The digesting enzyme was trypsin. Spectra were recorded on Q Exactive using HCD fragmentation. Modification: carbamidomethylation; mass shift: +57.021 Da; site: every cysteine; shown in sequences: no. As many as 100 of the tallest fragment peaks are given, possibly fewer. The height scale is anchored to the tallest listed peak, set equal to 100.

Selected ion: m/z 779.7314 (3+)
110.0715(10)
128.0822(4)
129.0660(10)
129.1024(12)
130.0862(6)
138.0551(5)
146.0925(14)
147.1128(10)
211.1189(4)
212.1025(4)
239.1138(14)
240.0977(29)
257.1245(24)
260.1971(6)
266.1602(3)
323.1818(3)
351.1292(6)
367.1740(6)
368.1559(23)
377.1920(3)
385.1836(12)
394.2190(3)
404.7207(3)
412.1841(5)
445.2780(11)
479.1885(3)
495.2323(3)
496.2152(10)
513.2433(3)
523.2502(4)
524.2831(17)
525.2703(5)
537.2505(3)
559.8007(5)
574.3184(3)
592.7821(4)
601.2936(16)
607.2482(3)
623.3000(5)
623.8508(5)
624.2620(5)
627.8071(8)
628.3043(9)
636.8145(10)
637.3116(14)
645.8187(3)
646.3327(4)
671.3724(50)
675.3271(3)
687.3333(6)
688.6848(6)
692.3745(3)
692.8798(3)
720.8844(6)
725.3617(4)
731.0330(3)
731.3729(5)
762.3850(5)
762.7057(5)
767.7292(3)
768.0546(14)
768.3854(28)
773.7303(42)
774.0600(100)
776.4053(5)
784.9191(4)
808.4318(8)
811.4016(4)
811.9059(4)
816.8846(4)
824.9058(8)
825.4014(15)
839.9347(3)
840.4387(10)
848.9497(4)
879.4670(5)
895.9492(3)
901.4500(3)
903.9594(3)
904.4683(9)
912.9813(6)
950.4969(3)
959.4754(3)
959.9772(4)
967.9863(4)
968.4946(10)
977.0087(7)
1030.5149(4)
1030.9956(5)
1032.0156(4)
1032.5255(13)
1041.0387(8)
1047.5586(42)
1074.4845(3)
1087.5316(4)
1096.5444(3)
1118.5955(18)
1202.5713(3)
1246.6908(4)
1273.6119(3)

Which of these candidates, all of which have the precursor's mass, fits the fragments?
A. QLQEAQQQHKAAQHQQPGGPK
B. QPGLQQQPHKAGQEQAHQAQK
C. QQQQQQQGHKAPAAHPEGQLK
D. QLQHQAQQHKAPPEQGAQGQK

C, that is, QQQQQQQGHKAPAAHPEGQLK. b and y ions with a match: 3 for A, 3 for B, 26 for C and 4 for D.

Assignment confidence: 99%
Peak labels:
110.0715 → immonium H
129.1024 → y1-H2O
130.0862 → y1-NH3
147.1128 → y1
239.1138 → b2-H2O
240.0977 → b2-NH3
257.1245 → b2
260.1971 → y2
266.1602 → int(HK)
323.1818 → int(GHK)
367.1740 → b3-H2O
368.1559 → b3-NH3
377.1920 → int(PAAH)
385.1836 → b3
394.2190 → int(GHKA)
404.7207 → y7++
412.1841 → int(PEGQ)
445.2780 → y4
495.2323 → b4-H2O
496.2152 → b4-NH3
513.2433 → b4
524.2831 → y10++
525.2703 → int(PEGQL)
537.2505 → b9-H2O++
559.8007 → y11++
574.3184 → y5
601.2936 → b10-H2O++
623.8508 → y12++
636.8145 → b11-H2O++
637.3116 → b11-NH3++
645.8187 → b11++
671.3724 → y6
692.3745 → y13++
692.8798 → y13++ 13C
720.8844 → y14++
773.7303 → p-H2O+++
774.0600 → p-NH3+++
776.4053 → y15-NH3++
784.9191 → y15++
808.4318 → y7
824.9058 → b15-H2O++
825.4014 → b15-NH3++
839.9347 → y16-H2O++
840.4387 → y16-NH3++
848.9497 → y16++
879.4670 → y8
904.4683 → y17-NH3++
912.9813 → y17++
950.4969 → y9
968.4946 → y18-NH3++
977.0087 → y18++
1030.9956 → b19-NH3++
1032.5255 → y19-NH3++
1041.0387 → y19++
1047.5586 → y10
1074.4845 → b9-NH3
1087.5316 → b20-NH3++
1096.5444 → y20-NH3++
1118.5955 → y11
1202.5713 → b10-NH3
1246.6908 → y12
1273.6119 → b11-NH3